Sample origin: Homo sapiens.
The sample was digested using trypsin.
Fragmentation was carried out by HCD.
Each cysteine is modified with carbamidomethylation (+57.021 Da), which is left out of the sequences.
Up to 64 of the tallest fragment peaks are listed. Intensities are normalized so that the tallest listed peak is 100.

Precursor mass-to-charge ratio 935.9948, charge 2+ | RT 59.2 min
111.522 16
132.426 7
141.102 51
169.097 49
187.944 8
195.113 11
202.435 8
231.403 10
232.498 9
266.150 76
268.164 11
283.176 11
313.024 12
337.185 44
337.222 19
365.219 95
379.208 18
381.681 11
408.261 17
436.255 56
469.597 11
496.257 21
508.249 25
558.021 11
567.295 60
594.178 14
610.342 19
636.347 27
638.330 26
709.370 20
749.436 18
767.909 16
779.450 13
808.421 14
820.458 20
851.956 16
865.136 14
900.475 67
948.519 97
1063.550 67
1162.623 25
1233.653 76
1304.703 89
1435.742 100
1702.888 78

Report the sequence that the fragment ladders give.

Precursor at m/z 935.9948 and 2+, hence neutral mass 1869.975 Da.

y series, read from the C-terminus, beginning at water plus a proton (19.018):
y 379.208: +360.190 = a stretch of undetermined residues
y 508.249: +129.041 = E
y 636.347: +128.098 = K
y 749.436: +113.089 = L/I
y 820.458: +71.022 = A
y 948.519: +128.061 = Q
y 1063.550: +115.031 = D
y 1162.623: +99.073 = V
y 1233.653: +71.030 = A
y 1304.703: +71.050 = A
y 1435.742: +131.039 = M
y 1702.888: +267.146 = a stretch of undetermined residues
The whole peptide (MH+) lies 168.09 above the last y ion, matching a gap consistent with A + P

b fragments, read from the N-terminus, starting with one proton (1.007):
b2 169.097: +168.090 = a gap consistent with A + P
b3 266.150: +97.053 = P
b4 337.185: +71.035 = A
b5 436.255: +99.070 = V
b6 567.295: +131.040 = M
b7 638.330: +71.035 = A
b8 709.370: +71.040 = A

Sequence with mass gaps: <gap 168.090>PAVMAAVDQALKE<gap 360.190>. Each L may be isoleucine.

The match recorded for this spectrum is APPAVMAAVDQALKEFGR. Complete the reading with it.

168.090 = AP (calculated 168.090)
360.190 = FGR (calculated 360.191)
Calculated mass 1869.977 Da; observed 1869.975 Da.

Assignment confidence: confident
Ions assigned:
141.102  a(2)
169.097  b(2)
195.113  int(PP)
266.150  b(3)
268.164  int(PAV)
337.185  b(4)
365.219  int(PPAV)
379.208  y(3)
408.261  a(5)
436.255  b(5)
496.257  int(PPAVM)
508.249  y(4)
567.295  b(6)
636.347  y(5)
638.330  b(7)
709.370  b(8)
749.436  y(6)
767.909  y(14) 2+
820.458  y(7)
851.956  y(16) 2+
900.475  y(17) 2+
948.519  y(8)
1063.550  y(9)
1162.623  y(10)
1233.653  y(11)
1304.703  y(12)
1435.742  y(13)
1702.888  y(16)